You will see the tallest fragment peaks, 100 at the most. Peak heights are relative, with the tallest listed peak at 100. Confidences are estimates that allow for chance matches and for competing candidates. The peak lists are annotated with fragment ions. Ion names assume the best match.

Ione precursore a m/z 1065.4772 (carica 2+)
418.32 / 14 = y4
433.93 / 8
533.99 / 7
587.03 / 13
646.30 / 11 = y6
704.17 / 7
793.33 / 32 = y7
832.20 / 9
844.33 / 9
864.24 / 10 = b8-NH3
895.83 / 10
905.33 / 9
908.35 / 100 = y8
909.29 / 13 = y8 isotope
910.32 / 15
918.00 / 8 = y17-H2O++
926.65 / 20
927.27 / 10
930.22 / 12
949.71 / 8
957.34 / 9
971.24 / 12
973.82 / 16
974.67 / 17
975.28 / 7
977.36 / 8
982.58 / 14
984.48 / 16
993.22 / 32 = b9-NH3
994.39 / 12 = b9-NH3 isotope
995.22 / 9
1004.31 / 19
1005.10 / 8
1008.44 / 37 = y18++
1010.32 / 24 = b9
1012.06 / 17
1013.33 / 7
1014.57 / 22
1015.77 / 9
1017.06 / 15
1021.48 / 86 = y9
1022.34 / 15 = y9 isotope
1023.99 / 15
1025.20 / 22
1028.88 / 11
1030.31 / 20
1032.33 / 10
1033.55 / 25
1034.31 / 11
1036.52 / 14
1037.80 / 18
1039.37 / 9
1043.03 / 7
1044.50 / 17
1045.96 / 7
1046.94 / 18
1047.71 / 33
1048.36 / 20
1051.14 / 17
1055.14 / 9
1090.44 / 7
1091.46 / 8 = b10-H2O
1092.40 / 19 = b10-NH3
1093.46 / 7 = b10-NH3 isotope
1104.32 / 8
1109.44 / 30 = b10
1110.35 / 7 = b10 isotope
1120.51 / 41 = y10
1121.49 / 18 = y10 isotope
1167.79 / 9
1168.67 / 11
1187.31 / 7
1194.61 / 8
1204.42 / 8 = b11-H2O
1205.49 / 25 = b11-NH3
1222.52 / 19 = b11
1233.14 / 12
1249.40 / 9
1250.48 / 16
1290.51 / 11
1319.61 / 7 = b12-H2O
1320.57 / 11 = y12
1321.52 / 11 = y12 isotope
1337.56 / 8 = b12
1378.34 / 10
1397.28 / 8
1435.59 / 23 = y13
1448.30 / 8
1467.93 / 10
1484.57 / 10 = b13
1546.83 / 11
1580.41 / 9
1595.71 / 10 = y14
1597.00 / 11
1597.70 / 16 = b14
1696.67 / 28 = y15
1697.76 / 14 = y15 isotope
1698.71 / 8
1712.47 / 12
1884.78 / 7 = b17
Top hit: NYGVTC[Carbamidomethyl]DAEVLDM[Oxidation]LDTAAR (0.99)
PTMs: carbamidomethylation on C6 and oxidation on M13 | Theoretical neutral mass: 2128.9405 Da | Bond coverage: 13 of 18 | Neutral mass: 2128.940 Da

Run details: Digestion enzyme: trypsin. Precursors were fragmented using CID. Fragment m/z values are accurate only to about 0.5.